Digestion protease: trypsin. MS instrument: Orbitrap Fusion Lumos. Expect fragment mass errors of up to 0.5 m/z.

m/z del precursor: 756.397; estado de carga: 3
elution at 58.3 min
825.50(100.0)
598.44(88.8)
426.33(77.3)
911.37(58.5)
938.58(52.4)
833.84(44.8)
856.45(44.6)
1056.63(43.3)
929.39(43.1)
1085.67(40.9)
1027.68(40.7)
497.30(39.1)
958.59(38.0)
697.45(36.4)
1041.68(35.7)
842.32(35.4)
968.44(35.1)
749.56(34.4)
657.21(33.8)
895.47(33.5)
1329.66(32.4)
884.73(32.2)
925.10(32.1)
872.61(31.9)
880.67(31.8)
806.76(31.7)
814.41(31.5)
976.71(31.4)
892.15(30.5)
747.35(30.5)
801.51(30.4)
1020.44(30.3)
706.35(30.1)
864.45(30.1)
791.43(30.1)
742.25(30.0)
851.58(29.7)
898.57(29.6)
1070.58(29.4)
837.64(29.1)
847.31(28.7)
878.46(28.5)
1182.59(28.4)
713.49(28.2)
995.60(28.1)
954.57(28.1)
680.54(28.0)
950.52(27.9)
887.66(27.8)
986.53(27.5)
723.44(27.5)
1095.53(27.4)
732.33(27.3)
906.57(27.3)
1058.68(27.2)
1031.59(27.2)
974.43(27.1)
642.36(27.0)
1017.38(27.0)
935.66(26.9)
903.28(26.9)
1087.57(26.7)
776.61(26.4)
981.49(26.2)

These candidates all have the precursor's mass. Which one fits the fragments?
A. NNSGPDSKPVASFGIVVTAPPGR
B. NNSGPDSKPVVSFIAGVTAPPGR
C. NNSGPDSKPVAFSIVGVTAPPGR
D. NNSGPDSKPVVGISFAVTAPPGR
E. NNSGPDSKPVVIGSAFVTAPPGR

B; NNSGPDSKPVVSFIAGVTAPPGR. Matched b and y fragment ions: 7 for A, 13 for B, 7 for C, 8 for D and 8 for E.

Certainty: firm
Ions assigned:
- y4, 426.33
- y5, 497.30
- y6, 598.44
- y21³⁺ or y7-NH3, 680.54
- y7, 697.45
- y9, 825.50
- y17²⁺, 842.32
- y10, 938.58
- y20²⁺, 976.71
- y21²⁺, 1020.44
- y11, 1085.67
- b11, 1095.53
- b12, 1182.59
- b13, 1329.66